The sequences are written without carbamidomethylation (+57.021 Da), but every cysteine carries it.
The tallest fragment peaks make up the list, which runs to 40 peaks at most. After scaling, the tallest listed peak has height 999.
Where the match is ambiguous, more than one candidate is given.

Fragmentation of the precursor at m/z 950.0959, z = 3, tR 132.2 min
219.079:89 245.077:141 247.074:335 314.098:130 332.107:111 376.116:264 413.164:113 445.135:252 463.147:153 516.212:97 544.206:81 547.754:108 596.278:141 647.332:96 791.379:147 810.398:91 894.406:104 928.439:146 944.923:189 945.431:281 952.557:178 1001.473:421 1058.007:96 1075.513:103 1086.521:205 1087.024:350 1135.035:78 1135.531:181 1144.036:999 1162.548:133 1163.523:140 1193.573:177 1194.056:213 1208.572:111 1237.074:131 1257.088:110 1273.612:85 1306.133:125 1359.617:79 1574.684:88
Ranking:
* MDESVN[Deamidated]GILTTLCNHSFHSQCLQR (prob. 0.99)
Elemental formula: C117H186N36O41S3
Calculated mass: 2847.2738 Da
Precursor mass error: -2.8 ppm
Matched intensity: 73%
Source protein: BRCA1-associated protein (BRAP, Q7Z569)
Species: Homo sapiens
Order taken from the database: M1-D2, T11-S16, S19-R24
Ions assigned: 219.079 = a2, 245.077 = internal-DE, 247.074 = b2, 314.098 = internal-DES-H2O, 332.107 = internal-DES, 376.116 = b3, 445.135 = b4-H2O, 463.147 = b4, 544.206 = b5-H2O, 791.379 = y6, 894.406 = y14²⁺, 928.439 = y7, 944.923 = y15²⁺, 945.431 = y15²⁺ iso1, 1001.473 = y16²⁺, 1058.007 = y17²⁺, 1075.513 = y8, 1086.521 = y18²⁺, 1087.024 = y18²⁺ iso1, 1135.035 = y19-H2O²⁺, 1135.531 = y19-NH3²⁺, 1144.036 = y19²⁺, 1193.573 = y20²⁺, 1237.074 = y21²⁺

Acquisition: This one is from Homo sapiens. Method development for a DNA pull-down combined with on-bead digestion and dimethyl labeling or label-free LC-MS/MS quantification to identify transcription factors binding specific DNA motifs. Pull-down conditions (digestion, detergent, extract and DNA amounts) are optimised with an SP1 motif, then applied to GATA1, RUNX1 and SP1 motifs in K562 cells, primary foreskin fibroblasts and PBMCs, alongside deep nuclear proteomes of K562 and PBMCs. Sample details: strain: K562; treatment: none (nuclear proteome); extract: nuclear extract, FASP digest; method: label-free, SAX fractionation; fraction: SAX pH 5. Digested with trypsin. Peptides were fragmented with HCD.